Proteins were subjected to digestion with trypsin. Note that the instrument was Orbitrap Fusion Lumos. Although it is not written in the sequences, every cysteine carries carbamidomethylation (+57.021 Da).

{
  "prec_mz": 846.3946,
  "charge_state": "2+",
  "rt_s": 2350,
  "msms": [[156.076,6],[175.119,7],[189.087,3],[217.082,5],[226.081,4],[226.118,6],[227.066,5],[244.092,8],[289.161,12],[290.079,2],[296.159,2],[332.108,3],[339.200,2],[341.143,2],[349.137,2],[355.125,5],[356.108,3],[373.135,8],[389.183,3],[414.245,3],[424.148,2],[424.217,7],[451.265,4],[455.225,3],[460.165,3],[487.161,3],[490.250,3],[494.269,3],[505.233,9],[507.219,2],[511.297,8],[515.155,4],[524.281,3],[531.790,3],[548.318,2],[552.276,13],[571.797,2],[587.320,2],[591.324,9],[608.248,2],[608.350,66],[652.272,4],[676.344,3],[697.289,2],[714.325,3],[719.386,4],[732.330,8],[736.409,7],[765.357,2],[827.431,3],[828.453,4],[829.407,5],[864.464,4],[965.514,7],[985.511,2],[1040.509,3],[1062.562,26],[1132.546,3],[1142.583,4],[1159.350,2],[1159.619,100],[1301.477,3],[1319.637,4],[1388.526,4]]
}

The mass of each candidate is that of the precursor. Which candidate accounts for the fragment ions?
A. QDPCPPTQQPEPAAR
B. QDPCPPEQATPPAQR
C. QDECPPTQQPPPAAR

C, peptide QDECPPTQQPPPAAR.

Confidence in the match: firm, 99%
Explained peaks: y1 (175.119), y4 (414.245), y5 (511.297), y6 (608.350), y7 (736.409), y8 (864.464), y9 (965.514), y10 (1062.562), y10++ (531.790), y11 (1159.619), y12 (1319.637), b2 (244.092), b3 (373.135), y5-NH3 (494.269), y6-NH3 (591.324), y7-NH3 (719.386), y11-NH3 (1142.583), y11-NH3++ (571.797), b2-H2O (226.081), b2-NH3 (227.066), b3-H2O (355.125), b3-NH3 (356.108), b4-H2O (515.155), int(QP) (226.118), int(EC) (290.079), int(PPT) (296.159), int(PPTQ) (424.217), int(PTQQ) (455.225), int(PPTQQ) (552.276)